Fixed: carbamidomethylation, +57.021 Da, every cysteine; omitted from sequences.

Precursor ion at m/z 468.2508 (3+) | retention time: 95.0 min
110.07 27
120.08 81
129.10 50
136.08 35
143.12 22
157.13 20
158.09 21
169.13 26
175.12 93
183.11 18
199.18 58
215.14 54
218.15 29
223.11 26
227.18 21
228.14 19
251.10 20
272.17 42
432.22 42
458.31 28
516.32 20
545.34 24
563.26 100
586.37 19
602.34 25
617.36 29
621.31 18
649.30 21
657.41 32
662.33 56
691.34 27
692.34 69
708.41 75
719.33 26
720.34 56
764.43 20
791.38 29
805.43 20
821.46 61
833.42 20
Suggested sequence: VQSALLEVMQER (confidence 0.99)
Mods: none
Monoisotopic mass: 1401.7286 Da
Mass error: +1.4 ppm
Bond coverage: 6 of 11
Precursor neutral mass: 1401.731 Da
Peak identities:
* 563.26 = y4
* 175.12 = y1
* 662.33 = y5
* 432.22 = y3
* 791.38 = y6
* 158.09 = y1-NH3
* 228.14 = b2

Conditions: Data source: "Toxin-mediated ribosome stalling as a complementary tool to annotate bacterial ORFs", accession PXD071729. Source organism: Mycobacterium tuberculosis H37Rv. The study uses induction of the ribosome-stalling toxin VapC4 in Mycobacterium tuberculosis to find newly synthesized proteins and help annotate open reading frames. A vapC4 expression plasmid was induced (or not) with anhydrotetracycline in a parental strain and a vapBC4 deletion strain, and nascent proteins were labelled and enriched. Digestion of the proteins employed trypsin. The instrument used was Orbitrap Eclipse.